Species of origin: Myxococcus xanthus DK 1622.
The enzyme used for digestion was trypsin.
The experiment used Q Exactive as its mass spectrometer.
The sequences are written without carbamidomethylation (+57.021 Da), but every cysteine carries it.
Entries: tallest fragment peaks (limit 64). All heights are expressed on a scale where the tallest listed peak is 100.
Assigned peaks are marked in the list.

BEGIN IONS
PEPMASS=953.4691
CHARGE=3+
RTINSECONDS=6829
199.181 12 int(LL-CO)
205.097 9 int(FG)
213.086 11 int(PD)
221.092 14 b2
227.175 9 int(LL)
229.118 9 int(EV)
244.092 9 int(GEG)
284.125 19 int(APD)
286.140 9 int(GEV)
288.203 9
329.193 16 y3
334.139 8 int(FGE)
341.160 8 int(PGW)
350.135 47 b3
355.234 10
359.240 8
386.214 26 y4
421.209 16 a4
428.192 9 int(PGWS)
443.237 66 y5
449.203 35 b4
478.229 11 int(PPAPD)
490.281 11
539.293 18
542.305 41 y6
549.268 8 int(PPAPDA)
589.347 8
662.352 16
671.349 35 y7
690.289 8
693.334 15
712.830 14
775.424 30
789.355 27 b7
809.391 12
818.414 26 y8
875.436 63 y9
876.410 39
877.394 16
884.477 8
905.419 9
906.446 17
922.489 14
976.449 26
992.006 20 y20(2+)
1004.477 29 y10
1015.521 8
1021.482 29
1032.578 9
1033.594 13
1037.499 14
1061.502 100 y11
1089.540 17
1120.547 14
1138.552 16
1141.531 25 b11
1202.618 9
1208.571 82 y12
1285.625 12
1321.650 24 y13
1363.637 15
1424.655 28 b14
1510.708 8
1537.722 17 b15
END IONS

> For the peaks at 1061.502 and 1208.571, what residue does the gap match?
A residue mass of 147.068, that of phenylalanine (F), matches the observed gap of 147.069.

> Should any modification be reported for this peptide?
Nope.

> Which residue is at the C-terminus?
R = arginine.

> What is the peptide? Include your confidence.
YGEVPGWSPPAPDALLFGEGFEVGGPGR
Confidence: very strong

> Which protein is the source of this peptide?
Alpha-2-macroglobulin (MXAN_2974, Q1D840), residues 1144 to 1171.